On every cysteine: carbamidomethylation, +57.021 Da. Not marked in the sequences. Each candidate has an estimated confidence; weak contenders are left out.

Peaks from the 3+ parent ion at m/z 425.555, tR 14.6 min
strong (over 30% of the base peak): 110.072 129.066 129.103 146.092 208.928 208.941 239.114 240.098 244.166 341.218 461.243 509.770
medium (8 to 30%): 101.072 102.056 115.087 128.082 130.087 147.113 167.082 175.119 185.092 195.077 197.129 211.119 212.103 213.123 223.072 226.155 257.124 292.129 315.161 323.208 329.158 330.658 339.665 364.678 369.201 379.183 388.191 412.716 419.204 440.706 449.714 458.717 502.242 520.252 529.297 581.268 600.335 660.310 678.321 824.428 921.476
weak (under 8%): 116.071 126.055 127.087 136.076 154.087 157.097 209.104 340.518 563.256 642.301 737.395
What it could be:
  QQPPSHATSPPK (99%)
Modifications: none; Chemical formula: C55H87N17O18; Theoretical neutral mass: 1273.6415 Da; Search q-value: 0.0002; Measured neutral mass: 1273.643 Da; Order not fixed by the main ion series: T8-S9
Assignments:
y1: 147.113
y2: 244.166
y3: 341.218
y5: 529.297
y6: 600.335
y7: 737.395
y7^2: 369.201
y8: 824.428
y8^2: 412.716
y9: 921.476
y9^2: 461.243
y10^2: 509.770
b2: 257.124
y1-18: 129.103
y1-17: 130.087
y2-18: 226.155
y3-18: 323.208
b2-18: 239.114
b2-17: 240.098
b5-18: 520.252
b6-18^2: 329.158
b7-18^2: 364.678
b9-18^2: 458.717
a1: 101.072
internal PS-28: 157.097
internal PS-18: 167.082
internal PS: 185.092
internal HA: 209.104
internal PPSH: 419.204
internal PSHATS: 581.268
imm H: 110.072

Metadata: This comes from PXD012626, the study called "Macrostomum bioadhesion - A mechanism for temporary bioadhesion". The sample was prepared from Macrostomum lignano. Recorded for this sample: strain: DV1; material: tail tissue; extract: deglycosylated. enzyme=trypsin. Instrument used: Q Exactive. Fragmentation used: HCD.